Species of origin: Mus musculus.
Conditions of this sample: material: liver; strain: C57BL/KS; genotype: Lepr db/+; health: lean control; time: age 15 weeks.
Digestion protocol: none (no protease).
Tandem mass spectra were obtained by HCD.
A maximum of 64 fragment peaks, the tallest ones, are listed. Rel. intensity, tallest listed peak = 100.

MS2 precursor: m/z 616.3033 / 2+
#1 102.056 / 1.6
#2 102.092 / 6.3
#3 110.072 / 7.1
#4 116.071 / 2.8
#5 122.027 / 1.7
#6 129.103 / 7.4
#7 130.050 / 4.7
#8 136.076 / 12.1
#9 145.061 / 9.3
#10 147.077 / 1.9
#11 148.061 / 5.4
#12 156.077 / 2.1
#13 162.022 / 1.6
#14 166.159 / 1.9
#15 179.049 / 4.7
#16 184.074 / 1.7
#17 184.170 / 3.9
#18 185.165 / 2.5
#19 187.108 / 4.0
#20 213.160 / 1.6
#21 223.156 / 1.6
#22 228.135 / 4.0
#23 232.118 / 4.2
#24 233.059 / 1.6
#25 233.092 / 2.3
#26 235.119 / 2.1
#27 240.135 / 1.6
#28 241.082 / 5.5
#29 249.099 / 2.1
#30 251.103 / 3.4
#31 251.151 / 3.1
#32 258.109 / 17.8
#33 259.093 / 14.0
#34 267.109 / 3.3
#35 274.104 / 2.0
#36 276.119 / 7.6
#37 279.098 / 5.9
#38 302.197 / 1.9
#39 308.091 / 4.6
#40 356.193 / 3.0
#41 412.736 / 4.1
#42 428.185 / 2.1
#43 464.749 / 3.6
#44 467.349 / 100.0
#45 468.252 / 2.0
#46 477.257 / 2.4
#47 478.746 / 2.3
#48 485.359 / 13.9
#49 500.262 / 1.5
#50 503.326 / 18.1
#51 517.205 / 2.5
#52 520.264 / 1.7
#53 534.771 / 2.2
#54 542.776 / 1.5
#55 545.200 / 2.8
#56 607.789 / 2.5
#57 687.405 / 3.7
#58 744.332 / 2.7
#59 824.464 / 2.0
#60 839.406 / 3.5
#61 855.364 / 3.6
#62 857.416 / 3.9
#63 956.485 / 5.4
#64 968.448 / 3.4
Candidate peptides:
#1 YDEHAKLVQE (prob. 0.99)
PTMs: none
Chemical formula: C54H82N14O19
Monoisotopic mass: 1230.5881 Da
Error: +3.2 ppm
Explained intensity: 34%
Bond coverage: 8 of 9
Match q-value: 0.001
Source protein: Albumin (Alb, P07724)
Order not shown by the fragments: A5-K6
Identified fragments: 102.056 is imm. E | 110.072 is imm. H | 130.050 is y1-H2O | 136.076 is imm. Y | 148.061 is y1 | 251.103 is a2 | 258.109 is y2-H2O | 259.093 is y2-NH3 | 276.119 is y2 | 279.098 is b2 | 412.736 is y7^2 | 468.252 is y8-H2O^2 | 477.257 is y8^2 | 478.746 is b8^2 | 517.205 is a4 | 534.771 is y9^2 | 542.776 is b9^2 | 545.200 is b4 | 607.789 is p-NH3^2 | 687.405 is y6 | 744.332 is b6 | 824.464 is y7 | 839.406 is b7-H2O | 857.416 is b7 | 956.485 is b8